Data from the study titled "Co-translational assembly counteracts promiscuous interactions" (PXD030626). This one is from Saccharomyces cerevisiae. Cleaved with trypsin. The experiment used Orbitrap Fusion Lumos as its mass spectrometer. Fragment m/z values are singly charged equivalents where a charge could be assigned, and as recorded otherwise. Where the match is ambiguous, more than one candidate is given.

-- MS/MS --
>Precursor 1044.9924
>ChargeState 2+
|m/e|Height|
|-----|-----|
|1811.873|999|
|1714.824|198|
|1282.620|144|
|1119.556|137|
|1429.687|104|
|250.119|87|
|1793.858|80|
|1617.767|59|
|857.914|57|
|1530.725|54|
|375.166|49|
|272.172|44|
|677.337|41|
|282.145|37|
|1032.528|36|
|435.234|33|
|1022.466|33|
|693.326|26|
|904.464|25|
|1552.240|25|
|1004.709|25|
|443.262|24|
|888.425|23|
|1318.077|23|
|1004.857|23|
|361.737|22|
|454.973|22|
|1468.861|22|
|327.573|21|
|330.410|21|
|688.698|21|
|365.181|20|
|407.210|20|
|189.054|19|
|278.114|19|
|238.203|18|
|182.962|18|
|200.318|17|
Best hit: NYPPSTFYSQNINQYPR
Reliability: very strong
Calculated monoisotopic mass: 2087.9701 Da
Error: +0.1 ppm
Protein: Protein STE12 (STE12, P13574)
Residues: 566-582
Organism: Saccharomyces cerevisiae
Fragment matches:
a2	250.119
y2	272.172
b2	278.114
int. PPS	282.145
b3	375.166
y3	435.234
y5	677.337
int. PPSTFY	693.326
y14++	857.914
y7	904.464
y8	1032.528
y9	1119.556
y10	1282.620
y11	1429.687
y12	1530.725
y13	1617.767
y14	1714.824
y15-H2O	1793.858
y15	1811.873